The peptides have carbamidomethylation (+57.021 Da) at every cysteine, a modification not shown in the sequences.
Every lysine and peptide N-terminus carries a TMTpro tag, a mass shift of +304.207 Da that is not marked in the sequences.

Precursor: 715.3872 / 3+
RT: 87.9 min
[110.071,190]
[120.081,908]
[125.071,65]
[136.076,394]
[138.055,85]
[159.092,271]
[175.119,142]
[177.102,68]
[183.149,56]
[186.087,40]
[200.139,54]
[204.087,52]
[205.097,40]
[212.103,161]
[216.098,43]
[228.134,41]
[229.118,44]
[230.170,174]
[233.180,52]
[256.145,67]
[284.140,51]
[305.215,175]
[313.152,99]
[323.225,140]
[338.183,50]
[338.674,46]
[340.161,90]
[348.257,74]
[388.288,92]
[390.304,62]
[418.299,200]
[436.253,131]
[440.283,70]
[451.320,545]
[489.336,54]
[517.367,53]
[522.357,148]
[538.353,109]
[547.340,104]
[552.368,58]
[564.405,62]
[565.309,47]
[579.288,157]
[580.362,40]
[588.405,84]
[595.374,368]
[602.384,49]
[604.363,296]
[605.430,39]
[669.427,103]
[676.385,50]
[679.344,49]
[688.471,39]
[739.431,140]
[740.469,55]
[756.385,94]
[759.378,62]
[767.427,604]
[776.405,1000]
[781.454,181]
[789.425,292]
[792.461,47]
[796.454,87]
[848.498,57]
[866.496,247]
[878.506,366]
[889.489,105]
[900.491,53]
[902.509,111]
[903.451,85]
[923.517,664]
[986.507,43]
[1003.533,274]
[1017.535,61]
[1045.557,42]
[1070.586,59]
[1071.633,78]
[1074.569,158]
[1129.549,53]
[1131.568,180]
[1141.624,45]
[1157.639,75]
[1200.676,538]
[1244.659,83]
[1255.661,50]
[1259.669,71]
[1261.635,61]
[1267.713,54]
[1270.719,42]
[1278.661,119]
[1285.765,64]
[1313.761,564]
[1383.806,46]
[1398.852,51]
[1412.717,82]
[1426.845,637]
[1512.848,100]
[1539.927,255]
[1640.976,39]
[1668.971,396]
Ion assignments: y1 = 451.32, y2 = 522.36, y3 = 669.43, y4 = 740.47, y5 = 900.49, b2 = 579.29, b4 = 789.43, b5 = 902.51, b6 = 1017.54, b8 = 1244.66, imm(F) = 120.08, intact tag = 305.22
Proposed sequence: NCPLIDNICAFAK
Match confidence: 0.99
Alternatives: none
Modifications: only the fixed ones
Molecular formula: C82[13C]14H156N20[15N]4O26S2
Calculated mass: 2143.1415 Da
Mass error: -0.8 ppm
Matched intensity: 18%
Bonds covered: 9 of 12
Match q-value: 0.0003
Protein's organism: Rattus norvegicus
Stretches of unproven order: N1-C2, P3-L4, N7-I8

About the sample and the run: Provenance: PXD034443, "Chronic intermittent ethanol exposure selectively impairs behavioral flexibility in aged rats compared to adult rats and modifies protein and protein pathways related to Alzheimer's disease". organism=Rattus norvegicus. Peptides were generated by digestion with trypsin. Data were collected on Q Exactive HF.